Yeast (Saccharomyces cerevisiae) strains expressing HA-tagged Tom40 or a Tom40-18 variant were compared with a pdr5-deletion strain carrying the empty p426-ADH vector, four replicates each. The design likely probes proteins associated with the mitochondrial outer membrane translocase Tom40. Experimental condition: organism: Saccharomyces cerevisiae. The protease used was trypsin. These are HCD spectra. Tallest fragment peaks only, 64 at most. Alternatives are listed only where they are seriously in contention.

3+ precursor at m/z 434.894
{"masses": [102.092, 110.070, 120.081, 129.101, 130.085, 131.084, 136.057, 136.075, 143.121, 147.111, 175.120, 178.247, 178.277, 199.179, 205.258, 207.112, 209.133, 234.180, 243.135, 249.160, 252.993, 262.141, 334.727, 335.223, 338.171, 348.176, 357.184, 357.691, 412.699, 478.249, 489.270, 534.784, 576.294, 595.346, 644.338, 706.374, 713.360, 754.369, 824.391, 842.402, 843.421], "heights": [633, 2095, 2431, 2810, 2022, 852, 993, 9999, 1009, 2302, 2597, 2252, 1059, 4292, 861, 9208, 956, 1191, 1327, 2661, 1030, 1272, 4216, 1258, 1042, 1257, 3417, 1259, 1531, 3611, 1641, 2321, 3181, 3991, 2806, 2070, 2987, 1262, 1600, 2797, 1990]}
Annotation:
110.07 → imm. H
129.10 → y1-18
130.09 → y1-17
136.08 → imm. Y
147.11 → y1
207.11 → a2
243.14 → IE internal
262.14 → y2
348.18 → y6-18^2
357.18 → y6^2
412.70 → y7-18^2
478.25 → y8^2
489.27 → y4
534.78 → y9^2
576.29 → y5
713.36 → y6
824.39 → y7-18
842.40 → y7
Matches:
1. AYIIEHSINDK (99%)
Formula: C58H91N15O19 | Calculated monoisotopic mass: 1301.6616 Da | Order not shown by the fragments: A1-Y2, I8-N9